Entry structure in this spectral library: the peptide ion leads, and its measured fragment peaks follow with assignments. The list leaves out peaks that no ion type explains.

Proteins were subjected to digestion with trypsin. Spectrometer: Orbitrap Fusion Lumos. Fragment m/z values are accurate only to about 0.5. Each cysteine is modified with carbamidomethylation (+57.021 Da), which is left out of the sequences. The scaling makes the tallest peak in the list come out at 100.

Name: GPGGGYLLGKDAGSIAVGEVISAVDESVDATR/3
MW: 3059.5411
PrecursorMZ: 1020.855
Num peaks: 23
175.1 27 y1
326.3 29 b5
329.2 30 y3-18
347.2 74 y3
462.3 36 y4
489.2 36 b6
602.3 45 b7
648.5 49 y6
708.2 35 b16^2
715.4 58 b8
716.4 31 b8 iso1
757.7 33 b17^2
777.4 56 y7
850.4 26 b19^2 or y17-18^2
892.4 93 y8
893.4 43 y8 iso1
991.5 79 y9
992.5 60 y9 iso1
1062.5 83 y10
1063.6 28 y10 iso1
1149.5 100 y11
1150.4 67 y11 iso1
1262.7 36 y12
Posterior probability: 99%

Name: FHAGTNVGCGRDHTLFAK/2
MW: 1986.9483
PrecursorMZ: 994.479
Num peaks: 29
110.2 14 Imm-H
129.1 10 y1-18
218.2 13 y2
257.2 16 a2
268.1 15 b2-17
285.1 100 b2
356.2 32 b3
365.2 13 y3
413.3 10 b4
478.3 12 y4
496.3 6 b5-18
514.3 7 b5
579.3 13 y5
628.4 7 b6
631.4 7 y11^2
698.4 7 y6-18
705.4 6 b13^2
716.5 43 y6
727.5 13 b7
812.5 19 b15^2
831.5 9 y7
852.5 20 y16^2
886.0 17 b16^2
921.3 38 y17^2 or b17^2
985.6 54 parent-18^2
986.3 10 parent-17^2
1157.6 7 b11
1261.6 7 y11
1272.5 15 b12
Posterior probability: 99%

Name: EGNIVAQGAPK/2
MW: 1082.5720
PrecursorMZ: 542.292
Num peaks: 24
102.2 5 a1
129.2 10 y1-18
147.3 10 y1
169.2 20 b2-18
187.2 8 b2
226.3 13 y2-18
244.3 73 y2
283.3 89 b3-18
301.3 49 b3
315.3 9 y3
372.3 25 y4
386.3 15 a4
396.3 37 b4-18
414.3 11 b4
482.3 6 y5-18
483.4 8 y5-17
495.4 8 b5-18
500.4 18 y5
533.5 8 parent-18^2
571.4 94 y6
572.4 8 y6 iso1
670.5 100 y7
671.4 11 y7 iso1
783.5 16 y8
Posterior probability: 99%